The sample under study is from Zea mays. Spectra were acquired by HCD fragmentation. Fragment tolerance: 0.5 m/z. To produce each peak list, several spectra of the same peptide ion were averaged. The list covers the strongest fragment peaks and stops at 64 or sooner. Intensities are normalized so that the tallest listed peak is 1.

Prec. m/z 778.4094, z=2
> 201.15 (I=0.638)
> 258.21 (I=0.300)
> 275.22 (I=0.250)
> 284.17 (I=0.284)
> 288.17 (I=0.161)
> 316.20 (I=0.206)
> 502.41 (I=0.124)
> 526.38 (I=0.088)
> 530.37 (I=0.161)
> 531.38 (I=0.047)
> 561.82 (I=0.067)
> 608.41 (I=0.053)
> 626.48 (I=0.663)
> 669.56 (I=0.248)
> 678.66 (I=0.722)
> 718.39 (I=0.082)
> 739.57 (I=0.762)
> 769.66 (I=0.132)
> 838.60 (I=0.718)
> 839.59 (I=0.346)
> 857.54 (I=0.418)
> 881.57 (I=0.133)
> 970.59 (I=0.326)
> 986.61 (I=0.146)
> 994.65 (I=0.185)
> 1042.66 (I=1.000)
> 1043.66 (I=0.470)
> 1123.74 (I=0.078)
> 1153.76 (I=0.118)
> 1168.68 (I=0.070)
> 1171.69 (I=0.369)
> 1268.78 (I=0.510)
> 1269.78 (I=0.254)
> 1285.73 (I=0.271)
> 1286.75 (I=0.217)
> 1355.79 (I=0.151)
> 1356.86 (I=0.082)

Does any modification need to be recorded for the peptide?
No modifications to list.

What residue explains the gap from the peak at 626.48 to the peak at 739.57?
Difference 113.09, in line with leucine or isoleucine (L/I) (residue mass 113.08).

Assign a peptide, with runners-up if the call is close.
{"AESPEGFVLTHIQK": "99%"}

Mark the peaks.
275.22 → y2
626.48 → y5
739.57 → y6
838.60 → y7
1042.66 → y9
1171.69 → y10
1268.78 → y11
1355.79 → y12
678.66 → y12^2
201.15 → b2
288.17 → b3
718.39 → b7
1168.68 → b11
258.21 → y2-17
608.41 → y5-18
1153.76 → y10-18
669.56 → y12-18^2
769.66 → parent-18^2
839.59 → y7 iso1
1043.66 → y9 iso1
1269.78 → y11 iso1
1356.86 → y12 iso1

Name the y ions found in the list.
y2, y5, y6, y7, y9, y10, y11 and y12.